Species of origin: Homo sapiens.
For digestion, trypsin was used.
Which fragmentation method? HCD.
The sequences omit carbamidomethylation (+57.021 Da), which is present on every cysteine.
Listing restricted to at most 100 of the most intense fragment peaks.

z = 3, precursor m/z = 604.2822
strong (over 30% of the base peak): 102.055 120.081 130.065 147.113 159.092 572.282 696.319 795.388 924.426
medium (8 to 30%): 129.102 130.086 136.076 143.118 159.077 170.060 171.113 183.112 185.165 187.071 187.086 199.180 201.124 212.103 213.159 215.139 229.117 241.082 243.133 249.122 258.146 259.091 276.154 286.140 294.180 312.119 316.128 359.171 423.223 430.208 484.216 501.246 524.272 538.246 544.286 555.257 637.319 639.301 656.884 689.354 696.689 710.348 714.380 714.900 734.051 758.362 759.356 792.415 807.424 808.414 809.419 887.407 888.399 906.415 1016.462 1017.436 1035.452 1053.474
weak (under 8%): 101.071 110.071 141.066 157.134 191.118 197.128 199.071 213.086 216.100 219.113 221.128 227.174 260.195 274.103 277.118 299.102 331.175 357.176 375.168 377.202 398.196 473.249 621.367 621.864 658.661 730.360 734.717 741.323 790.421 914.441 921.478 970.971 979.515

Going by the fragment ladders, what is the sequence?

The precursor at m/z 604.2822 with charge 3+ has a neutral mass of 1809.825 Da.

The y series is read from the C-terminus and starts from water plus a proton (19.018):
y1 147.113: +128.095 = K
y2 276.154: +129.041 = E
y3 423.223: +147.069 = F
y4 524.272: +101.049 = T
y5 639.301: +115.029 = D
y6 696.319: +57.018 = G
y7 795.388: +99.069 = V
y8 924.426: +129.038 = E
y9 1053.474: +129.048 = E
The last y ion falls 757.36 short of MH+, which corresponds to a gap, left open

b ladder, starting at 1.007 for a proton, read from the N-terminus:
b2 212.103: +211.096 = maybe N + P; order not shown
b3 359.171: +147.068 = F
b4 430.208: +71.037 = A
b5 501.246: +71.038 = A
b6 572.282: +71.036 = A
b7 758.362: +186.080 = W
b8 887.407: +129.045 = E

Combined: [gap 211.096]FAAAWEEVGDTFEK. These steps give only the mass of each gap.

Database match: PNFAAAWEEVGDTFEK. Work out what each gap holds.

211.096 Da is PN, whose residues add up to 211.096.
The whole peptide comes to 1809.821 Da, against 1809.825 measured.

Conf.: 0.99
Peak labels:
- E immonium, 102.055
- F immonium, 120.081
- y1-H2O, 129.102
- y1-NH3, 130.086
- y1, 147.113
- W immonium, 159.092
- internal-FA-CO, 191.118
- internal-EV-CO, 201.124
- b2, 212.103
- internal-FA, 219.113
- internal-TF-CO, 221.128
- internal-EV, 229.117
- internal-EE-H2O, 241.082
- internal-TF, 249.122
- y2-H2O, 258.146
- internal-EE, 259.091
- internal-GDT, 274.103
- y2, 276.154
- internal-FE, 277.118
- internal-EVG, 286.140
- internal-WE, 316.128
- a3, 331.175
- b3, 359.171
- y7 2+, 398.196
- y3, 423.223
- b4, 430.208
- a5, 473.249
- b5-NH3, 484.216
- b5, 501.246
- y4, 524.272
- a6, 544.286
- b6-NH3, 555.257
- b6, 572.282
- y5, 639.301
- y6, 696.319
- b7, 758.362
- y7, 795.388
- b8, 887.407
- y8-H2O, 906.415
- y8, 924.426
- y9, 1053.474